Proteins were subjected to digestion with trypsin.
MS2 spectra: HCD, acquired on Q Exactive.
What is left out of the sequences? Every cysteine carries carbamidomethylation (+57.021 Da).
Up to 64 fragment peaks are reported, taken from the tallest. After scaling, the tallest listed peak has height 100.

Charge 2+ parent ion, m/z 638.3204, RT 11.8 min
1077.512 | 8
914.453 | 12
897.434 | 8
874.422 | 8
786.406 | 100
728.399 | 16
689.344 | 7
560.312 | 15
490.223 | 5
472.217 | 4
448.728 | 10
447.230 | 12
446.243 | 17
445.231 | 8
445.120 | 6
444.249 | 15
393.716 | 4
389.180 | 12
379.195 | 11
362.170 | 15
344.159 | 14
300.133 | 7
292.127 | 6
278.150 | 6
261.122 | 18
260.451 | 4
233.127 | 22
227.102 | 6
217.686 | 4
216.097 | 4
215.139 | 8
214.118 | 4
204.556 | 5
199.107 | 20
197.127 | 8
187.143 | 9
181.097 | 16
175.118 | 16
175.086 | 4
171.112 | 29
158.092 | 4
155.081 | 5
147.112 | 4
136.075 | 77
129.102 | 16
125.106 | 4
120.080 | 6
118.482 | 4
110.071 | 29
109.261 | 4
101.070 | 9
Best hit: TPYQPEISQGR [99%]
PTMs: none
Calculated monoisotopic mass: 1274.6255 Da
Backbone bonds with an ion: 6 of 10
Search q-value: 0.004
Measured neutral mass: 1274.626 Da
Order not shown by the fragments: T1-P2, P5-E6, S8-G10
Peak assignments: immonium Q (101.070), immonium Y (136.075), y1-NH3 (158.092), a2 (171.112), y1 (175.118), b2-H2O (181.097), b2 (199.107), internal SQ (216.097), internal PE (227.102), internal PY-CO (233.127), internal PY (261.122), internal YQ (292.127), b3-H2O (344.159), b3 (362.170), internal PYQ (389.180), y4 (447.230), y8-H2O++ (448.728), b4-H2O (472.217), b4 (490.223), y5 (560.312), y7 (786.406), y8-NH3 (897.434), y8 (914.453), y9 (1077.512)